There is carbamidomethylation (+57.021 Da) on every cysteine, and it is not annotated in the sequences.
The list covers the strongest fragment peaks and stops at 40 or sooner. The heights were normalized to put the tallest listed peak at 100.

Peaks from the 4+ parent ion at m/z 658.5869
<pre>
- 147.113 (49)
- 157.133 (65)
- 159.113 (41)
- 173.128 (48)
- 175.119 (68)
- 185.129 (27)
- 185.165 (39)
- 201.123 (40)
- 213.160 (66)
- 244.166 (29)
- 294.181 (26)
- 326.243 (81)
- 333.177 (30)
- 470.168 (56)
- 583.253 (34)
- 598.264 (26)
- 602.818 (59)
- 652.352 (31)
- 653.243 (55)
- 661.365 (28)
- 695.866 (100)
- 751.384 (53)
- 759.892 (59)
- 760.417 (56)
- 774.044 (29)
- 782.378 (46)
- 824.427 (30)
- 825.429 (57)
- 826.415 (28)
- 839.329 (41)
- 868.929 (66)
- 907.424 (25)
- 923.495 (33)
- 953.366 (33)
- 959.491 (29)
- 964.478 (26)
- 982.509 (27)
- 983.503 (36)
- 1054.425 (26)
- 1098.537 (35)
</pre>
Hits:
  ALKPPCDLSMQSVEVTGTTEGVRR | 90%
PTMs: only the fixed ones
Formula: C109H187N33O38S2
Bonds covered: 9 of 23
Order taken from the database: A1-L2, K3-D7, E14-R23
Fragment annotation: a2 (157.133), internal LS-CO (173.128), y1 (175.119), b2 (185.129), internal LS (201.123), internal PPCD (470.168), internal PPCDL (583.253), y11^2+ (602.818), y12^2+ (652.352), y13^2+ (695.866), y14-NH3^2+ (751.384), y14^2+ (759.892), b7 (782.378), y15^2+ (825.429), y16^2+ (868.929), y9-NH3 (959.491), b9-H2O (964.478), b9 (982.509)

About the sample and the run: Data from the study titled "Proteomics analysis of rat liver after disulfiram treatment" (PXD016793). The sample derives from Rattus norvegicus. Liver homogenized in sodium deoxycholate buffer, reduced/alkylated (TCEP, chloroacetamide), trypsin digested, SDB-RPS StageTip cleanup; nanoLC C18 120 min gradient, Q Exactive HF-X DDA top20 HCD positive mode; MaxQuant LFQ. Conditions of this sample: strain: Sprague-Dawley; material: liver; treatment: none (standard diet alone); dose: 0 mg/kg body weight; medium: standard diet; time: 12 weeks. Proteolysis: trypsin. Peptides were fragmented with HCD.